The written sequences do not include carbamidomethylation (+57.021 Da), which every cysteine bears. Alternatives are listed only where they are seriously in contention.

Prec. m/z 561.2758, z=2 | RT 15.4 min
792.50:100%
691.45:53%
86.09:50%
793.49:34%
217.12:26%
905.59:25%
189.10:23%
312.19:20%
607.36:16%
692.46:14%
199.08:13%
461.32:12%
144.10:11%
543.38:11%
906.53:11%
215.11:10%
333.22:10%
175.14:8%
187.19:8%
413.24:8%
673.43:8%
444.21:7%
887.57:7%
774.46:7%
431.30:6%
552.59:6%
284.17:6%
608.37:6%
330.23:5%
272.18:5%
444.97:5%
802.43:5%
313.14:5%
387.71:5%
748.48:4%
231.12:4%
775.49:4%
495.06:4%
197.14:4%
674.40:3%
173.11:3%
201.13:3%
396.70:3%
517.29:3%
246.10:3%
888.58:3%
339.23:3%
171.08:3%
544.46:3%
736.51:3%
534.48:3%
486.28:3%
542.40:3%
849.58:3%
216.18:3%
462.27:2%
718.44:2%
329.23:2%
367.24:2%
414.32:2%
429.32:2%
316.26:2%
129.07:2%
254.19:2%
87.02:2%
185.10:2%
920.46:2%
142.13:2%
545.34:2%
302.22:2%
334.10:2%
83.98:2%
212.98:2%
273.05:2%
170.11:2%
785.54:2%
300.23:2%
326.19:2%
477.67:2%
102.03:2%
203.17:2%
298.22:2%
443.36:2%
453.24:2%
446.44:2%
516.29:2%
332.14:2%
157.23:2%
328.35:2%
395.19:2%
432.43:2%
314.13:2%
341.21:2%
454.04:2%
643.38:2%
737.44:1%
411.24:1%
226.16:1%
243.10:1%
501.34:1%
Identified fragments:
86.09: immonium L/I
175.14: y1
189.10: a2
199.08: b2-H2O
217.12: b2
312.19: b3-H2O
316.26: y3-NH3
330.23: b3
333.22: y3
413.24: b4-H2O
414.32: b4-H2O isotope
431.30: b4
432.43: b4 isotope
461.32: y4
462.27: y4 isotope
542.40: b5-H2O
673.43: y6-H2O
691.45: y6
692.46: y6 isotope
774.46: y7-H2O
792.50: y7
793.49: y7 isotope
887.57: y8-H2O
905.59: y8
906.53: y8 isotope
Assignment: DTLTETQSAR
Chance of being right: 0.99
PTMs: none
Theoretical neutral mass: 1120.5360 Da
Matched intensity: 65%
Backbone bonds with an ion: 6 of 9
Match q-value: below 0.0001
Protein: Myosin heavy chain, putative (TGME49_258060, A0A125YSN0)
Location: 142-151
Neutral mass: 1120.537 Da
Order not shown by the fragments: D1-T2, E5-T6, S8-A9

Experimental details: Species sampled: Toxoplasma gondii. Proteins were cut into peptides with trypsin. What were the spectra measured on? Orbitrap Eclipse. Low-resolution MS/MS; allow 0.5 m/z on fragment masses.